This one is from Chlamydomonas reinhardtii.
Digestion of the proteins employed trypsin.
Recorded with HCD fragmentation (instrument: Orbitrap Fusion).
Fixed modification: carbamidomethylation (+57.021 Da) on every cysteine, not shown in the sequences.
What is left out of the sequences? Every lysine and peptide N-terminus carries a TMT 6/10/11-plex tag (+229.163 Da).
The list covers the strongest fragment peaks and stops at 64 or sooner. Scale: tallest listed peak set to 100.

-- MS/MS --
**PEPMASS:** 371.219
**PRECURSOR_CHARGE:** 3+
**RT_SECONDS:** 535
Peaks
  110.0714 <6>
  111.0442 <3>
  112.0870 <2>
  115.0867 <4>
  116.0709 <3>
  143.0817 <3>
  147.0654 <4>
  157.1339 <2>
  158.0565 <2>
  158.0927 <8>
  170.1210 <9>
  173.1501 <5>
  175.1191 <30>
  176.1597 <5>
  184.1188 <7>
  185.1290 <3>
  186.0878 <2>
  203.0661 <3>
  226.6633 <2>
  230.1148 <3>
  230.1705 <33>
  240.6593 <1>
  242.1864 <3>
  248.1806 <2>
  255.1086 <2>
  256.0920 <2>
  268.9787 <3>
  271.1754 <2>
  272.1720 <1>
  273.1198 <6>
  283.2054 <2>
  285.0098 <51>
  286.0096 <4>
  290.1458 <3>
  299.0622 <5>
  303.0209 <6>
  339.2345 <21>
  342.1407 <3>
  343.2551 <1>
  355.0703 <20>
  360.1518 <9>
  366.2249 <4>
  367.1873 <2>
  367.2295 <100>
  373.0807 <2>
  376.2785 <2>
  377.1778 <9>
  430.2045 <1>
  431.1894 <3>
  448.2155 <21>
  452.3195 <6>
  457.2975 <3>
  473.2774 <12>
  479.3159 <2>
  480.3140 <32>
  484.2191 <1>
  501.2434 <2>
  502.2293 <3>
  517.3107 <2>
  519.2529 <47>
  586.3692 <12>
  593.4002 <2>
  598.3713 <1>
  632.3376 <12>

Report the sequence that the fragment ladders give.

The precursor ion (m/z 371.219, charge 3+) has a neutral mass of 1110.635 Da.

y series | from C-terminus | start H2O + H+ (19.018):
y1 175.1191: +156.1013 = R
y2 290.1458: +115.0267 = D
y3 377.1778: +87.0320 = S
y4 448.2155: +71.0377 = A
y5 519.2529: +71.0374 = A
y6 632.3376: +113.0847 = L/I
MH+ minus the last y ion: 479.30 = a gap that could be H + L/I, after taking off the terminal +229.16

b-ion ladder, read starting at the N-terminus, from a single proton (1.007):
b1 367.2295: +366.2222 = H with the terminal +229.16
b2 480.3140: +113.0845 = L/I
b3 593.4002: +113.0862 = L/I

The matched peptide is HILAASDR, calculated mass 1110.635 Da. The ladders do not distinguish L from I.

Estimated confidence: 99%
Matched peaks: 110.0714 H immonium; 112.0870 R-NH3 immonium; 115.0867 internal AA-CO; 143.0817 internal AA; 157.1339 internal LA-CO; 158.0927 y1-NH3; 175.1191 y1; 184.1188 b1^2; 185.1290 internal LA; 203.0661 internal SD; 230.1148 internal AAS; 230.1705 tag ion; 240.6593 b2^2; 273.1198 y2-NH3; 290.1458 y2; 339.2345 a1; 360.1518 y3-NH3; 367.2295 b1; 377.1778 y3; 430.2045 y4-H2O; 431.1894 y4-NH3; 448.2155 y4; 452.3195 a2; 480.3140 b2; 501.2434 y5-H2O; 502.2293 y5-NH3; 519.2529 y5; 593.4002 b3; 632.3376 y6